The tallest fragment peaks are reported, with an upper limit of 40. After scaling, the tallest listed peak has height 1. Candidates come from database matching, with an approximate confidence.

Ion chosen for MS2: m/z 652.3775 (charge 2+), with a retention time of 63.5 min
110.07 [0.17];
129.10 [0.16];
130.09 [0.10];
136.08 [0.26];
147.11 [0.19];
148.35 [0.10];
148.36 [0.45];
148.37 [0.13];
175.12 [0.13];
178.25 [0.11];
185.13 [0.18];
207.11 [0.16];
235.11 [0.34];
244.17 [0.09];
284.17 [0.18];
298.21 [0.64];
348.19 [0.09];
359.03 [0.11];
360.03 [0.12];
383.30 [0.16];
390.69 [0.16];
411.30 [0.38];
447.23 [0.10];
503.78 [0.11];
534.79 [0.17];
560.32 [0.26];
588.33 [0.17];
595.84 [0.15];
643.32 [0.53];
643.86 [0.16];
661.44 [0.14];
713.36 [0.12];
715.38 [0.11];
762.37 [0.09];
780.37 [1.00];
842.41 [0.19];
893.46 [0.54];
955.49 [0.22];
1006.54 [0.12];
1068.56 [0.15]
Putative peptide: LALLLHGSQSHK
Confidence: very strong, 99%
Lower-ranked matches: none
Mods: none | Formula: C58H98N18O16 | Theoretical neutral mass: 1302.7408 Da | Error: -0.3 ppm | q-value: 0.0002 | Measured neutral mass: 1302.740 Da | Order taken from the database: G7-S10
Peak assignments: 780.37 (y7), 298.21 (b3), 893.46 (y8), 643.32 (y6), 411.30 (b4), 560.32 (y10++), 147.11 (y1), 284.17 (y2), 185.13 (b2), 110.07 (imm H), 643.86 (p-NH3++), 383.30 (a4), 390.69 (y7++), 129.10 (y1-H2O), 595.84 (y11++), 661.44 (b6), 1006.54 (y9), 503.78 (y9++), 447.23 (y8++), 130.09 (y1-NH3), 762.37 (y7-H2O)
Probably mixed in: AYIIEHSINDK (2+, m/z 651.84): 235.11 (b2), 348.19 (b3), 713.36 (y6), 955.49 (y8), 1068.56 (y9)

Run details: Sample details: organism: Saccharomyces cerevisiae. Proteins were digested with trypsin. Fragmentation = HCD.